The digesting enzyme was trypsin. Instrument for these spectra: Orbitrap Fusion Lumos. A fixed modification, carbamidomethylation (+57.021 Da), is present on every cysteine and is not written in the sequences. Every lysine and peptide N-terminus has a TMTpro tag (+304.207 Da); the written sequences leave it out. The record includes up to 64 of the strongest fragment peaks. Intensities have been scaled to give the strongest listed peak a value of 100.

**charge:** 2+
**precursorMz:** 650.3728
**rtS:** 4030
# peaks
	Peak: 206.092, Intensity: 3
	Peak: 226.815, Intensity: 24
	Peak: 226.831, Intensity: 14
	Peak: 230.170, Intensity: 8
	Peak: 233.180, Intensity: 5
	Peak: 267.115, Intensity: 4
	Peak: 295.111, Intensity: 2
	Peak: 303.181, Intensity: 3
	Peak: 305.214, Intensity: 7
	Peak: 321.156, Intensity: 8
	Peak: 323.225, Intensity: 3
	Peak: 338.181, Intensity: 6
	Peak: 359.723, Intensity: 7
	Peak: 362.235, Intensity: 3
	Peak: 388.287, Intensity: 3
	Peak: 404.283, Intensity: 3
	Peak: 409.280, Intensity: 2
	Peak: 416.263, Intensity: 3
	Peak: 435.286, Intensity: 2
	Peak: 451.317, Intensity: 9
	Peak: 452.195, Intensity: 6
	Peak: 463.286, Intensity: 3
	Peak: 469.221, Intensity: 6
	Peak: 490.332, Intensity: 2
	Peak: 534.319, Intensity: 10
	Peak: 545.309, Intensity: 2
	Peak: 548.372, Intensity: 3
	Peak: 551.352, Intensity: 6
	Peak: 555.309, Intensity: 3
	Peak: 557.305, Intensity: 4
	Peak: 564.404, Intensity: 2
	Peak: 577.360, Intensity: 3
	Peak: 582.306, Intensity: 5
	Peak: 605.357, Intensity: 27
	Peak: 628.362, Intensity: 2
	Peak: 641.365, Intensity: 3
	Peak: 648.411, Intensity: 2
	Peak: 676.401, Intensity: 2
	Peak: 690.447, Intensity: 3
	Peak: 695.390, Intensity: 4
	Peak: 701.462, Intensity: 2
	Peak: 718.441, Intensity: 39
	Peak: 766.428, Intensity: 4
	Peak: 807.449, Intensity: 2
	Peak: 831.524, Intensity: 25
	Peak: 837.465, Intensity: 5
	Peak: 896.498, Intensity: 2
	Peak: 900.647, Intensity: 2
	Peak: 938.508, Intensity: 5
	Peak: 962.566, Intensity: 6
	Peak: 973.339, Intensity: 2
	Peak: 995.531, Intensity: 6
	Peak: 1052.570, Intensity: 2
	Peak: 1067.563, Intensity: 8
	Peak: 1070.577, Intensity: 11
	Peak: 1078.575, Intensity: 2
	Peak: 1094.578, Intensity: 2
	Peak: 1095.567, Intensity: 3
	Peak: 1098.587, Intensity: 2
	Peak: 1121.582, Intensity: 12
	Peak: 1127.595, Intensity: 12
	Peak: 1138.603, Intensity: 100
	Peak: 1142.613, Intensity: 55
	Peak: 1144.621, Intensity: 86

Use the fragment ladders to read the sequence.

The neutral mass is 1298.731 Da for the 2+ precursor at m/z 650.3728.

Reading from the C-terminal end, the y series starts at water plus a proton (19.018):
y2 338.181: +319.163 = a mass that would fit R + Y
y3 469.221: +131.040 = M
y4 582.306: +113.085 = L/I
y5 695.390: +113.084 = L/I
y6 766.428: +71.038 = A
y7 837.465: +71.037 = A
y8 938.508: +101.043 = T
The last y ion falls 361.23 short of MH+, which corresponds to G with the terminal +304.21

Starting from a proton (1.007), the b series reads from the N-terminus:
b1 362.235: +361.228 = G with the terminal +304.21
b2 463.286: +101.051 = T
b3 534.319: +71.033 = A
b4 605.357: +71.038 = A
b5 718.441: +113.084 = L/I
b6 831.524: +113.083 = L/I
b7 962.566: +131.042 = M
Step from the final b ion to the whole peptide (MH+ - H2O): 319.16 = a mass that would fit R + Y

Combined: GTAALLM(319.163 Da). These steps give only the mass of each gap. L is written for L/I.

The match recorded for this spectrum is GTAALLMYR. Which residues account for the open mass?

YR weighs 319.164, for the gap of 319.163.
Calculated mass 1298.734 Da; observed 1298.731 Da.

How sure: very high
Matched peaks: 305.214 whole tag | 321.156 y2-NH3 | 338.181 y2 | 362.235 b1 | 435.286 a2 | 452.195 y3-NH3 | 463.286 b2 | 469.221 y3 | 534.319 b3 | 577.360 a4 | 582.306 y4 | 605.357 b4 | 641.365 precursor-H2O^2 | 690.447 a5 | 695.390 y5 | 718.441 b5 | 766.428 y6 | 831.524 b6 | 837.465 y7 | 938.508 y8 | 962.566 b7